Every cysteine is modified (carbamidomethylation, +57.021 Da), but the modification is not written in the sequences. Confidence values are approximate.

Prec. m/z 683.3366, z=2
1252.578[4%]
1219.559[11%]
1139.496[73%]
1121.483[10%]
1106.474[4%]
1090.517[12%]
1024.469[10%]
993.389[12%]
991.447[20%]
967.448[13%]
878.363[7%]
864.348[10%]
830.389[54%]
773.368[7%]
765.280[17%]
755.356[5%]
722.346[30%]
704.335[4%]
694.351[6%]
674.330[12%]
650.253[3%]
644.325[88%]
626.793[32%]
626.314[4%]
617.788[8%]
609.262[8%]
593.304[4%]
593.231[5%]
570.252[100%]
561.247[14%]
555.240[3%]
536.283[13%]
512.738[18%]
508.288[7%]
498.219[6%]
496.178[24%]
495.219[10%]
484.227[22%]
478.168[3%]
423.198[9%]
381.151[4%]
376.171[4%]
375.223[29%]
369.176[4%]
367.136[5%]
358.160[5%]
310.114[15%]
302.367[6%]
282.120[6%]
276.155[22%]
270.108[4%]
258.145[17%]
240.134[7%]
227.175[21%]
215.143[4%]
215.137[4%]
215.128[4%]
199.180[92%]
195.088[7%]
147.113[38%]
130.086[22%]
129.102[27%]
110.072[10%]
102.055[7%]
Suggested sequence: IIN[Deamidated]GHGEPGDVEK
Match confidence: 0.99
PTMs: deamidation on N3; Chemical formula: C58H92N16O22; Mass error: +1.1 ppm; Bond coverage: 10 of 12; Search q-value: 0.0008; Observed mass: 1364.659 Da
Annotated peaks: 570.252 is y11++ | 199.180 is a2 | 644.325 is y6 | 1139.496 is y11 | 830.389 is y8 | 147.113 is y1 | 626.793 is y12++ | 722.346 is b7 | 375.223 is y3 | 129.102 is y1-H2O | 276.155 is y2 | 130.086 is y1-NH3 | 484.227 is y9++ | 227.175 is b2 | 991.447 is b10 | 512.738 is y10++ | 258.145 is y2-H2O | 310.114 is N[Deamidated]GH internal | 561.247 is y11-H2O++ | 536.283 is b5 | 967.448 is y9 | 674.330 is precursor-H2O++ | 1090.517 is b11 | 1219.559 is b12 | 1121.483 is y11-H2O | 110.072 is H immonium | 1024.469 is y10 | 423.198 is IN[Deamidated]GH internal | 617.788 is y12-H2O++ | 508.288 is a5 | 195.088 is GH internal | 773.368 is y7 | 102.055 is E immonium | 498.219 is PGDVE internal | 694.351 is a7 | 755.356 is y7-H2O | 367.136 is N[Deamidated]GHG internal | 704.335 is b7-H2O | 270.108 is PGD internal | 381.151 is GHGE internal | 593.304 is b6 | 626.314 is y6-H2O | 369.176 is PGDV internal | 1252.578 is y12

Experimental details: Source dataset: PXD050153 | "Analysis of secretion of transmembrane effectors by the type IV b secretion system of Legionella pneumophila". Taxonomy: Legionella pneumophila. Protein digestion was performed with trypsin. Run on Q Exactive, fragmented with HCD.